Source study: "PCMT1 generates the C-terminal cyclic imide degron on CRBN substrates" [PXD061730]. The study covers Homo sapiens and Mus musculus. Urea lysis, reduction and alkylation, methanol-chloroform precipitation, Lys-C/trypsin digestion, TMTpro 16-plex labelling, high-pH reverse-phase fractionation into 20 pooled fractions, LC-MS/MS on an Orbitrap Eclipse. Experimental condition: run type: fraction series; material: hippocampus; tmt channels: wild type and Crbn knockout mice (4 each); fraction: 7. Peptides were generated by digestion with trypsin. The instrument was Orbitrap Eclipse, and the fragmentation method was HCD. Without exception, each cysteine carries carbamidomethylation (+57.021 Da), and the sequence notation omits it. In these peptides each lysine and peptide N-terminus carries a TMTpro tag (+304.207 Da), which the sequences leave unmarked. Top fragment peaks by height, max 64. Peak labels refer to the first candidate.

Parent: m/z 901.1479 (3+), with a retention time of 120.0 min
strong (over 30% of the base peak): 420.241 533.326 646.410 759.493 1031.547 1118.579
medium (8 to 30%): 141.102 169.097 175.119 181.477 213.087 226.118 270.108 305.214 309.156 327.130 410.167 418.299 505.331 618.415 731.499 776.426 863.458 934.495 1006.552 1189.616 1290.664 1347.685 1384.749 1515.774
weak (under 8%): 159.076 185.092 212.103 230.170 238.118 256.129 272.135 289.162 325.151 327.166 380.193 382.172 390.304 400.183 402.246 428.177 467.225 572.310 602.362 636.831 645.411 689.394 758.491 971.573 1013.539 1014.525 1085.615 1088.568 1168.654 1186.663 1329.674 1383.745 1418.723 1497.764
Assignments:
y1 175.12
y2 289.16
y3 402.25
y5 602.36
y6 689.39
y7 776.43
y8 863.46
y9 934.50
y10 1031.55
y11 1118.58
y12 1189.62
y13 1290.66
y14 1347.69
y15 1418.72
y16 1515.77
b1 420.24
b2 533.33
b3 646.41
b4 759.49
b6 971.57
b8 1085.62
b9 1186.66
y2-NH3 272.14
y10-H2O 1013.54
y10-NH3 1014.53
y13-H2O++ 636.83
y14-H2O 1329.67
y16-H2O 1497.76
b9-H2O 1168.65
a2 505.33
a3 618.42
a4 731.50
PA-CO internal 141.10
GT internal 159.08
PA internal 169.10
SP internal 185.09
PN(deam) internal 213.09
PAG internal 226.12
GTP-H2O internal 238.12
GTP internal 256.13
PN(deam)G internal 270.11
PN(deam)GG internal 327.13
GTPA internal 327.17
PN(deam)GGT internal 428.18
cleaved tag 305.21
ID: DLILPN(deam)GGTPAGTASPASSSSLLNR
Match confidence: 0.98
Formula: C109[13C]7H194N30[15N]2O41
Precursor mass error: -1.3 ppm
Explained intensity: 85%
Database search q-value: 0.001
From protein: Sorting nexin-30 (Snx30, Q8CE50)
Residues: 53-77
Organism: Mus musculus
Neutral mass: 2700.422 Da
Order not fixed by the main ion series: P5-N6, S21-L22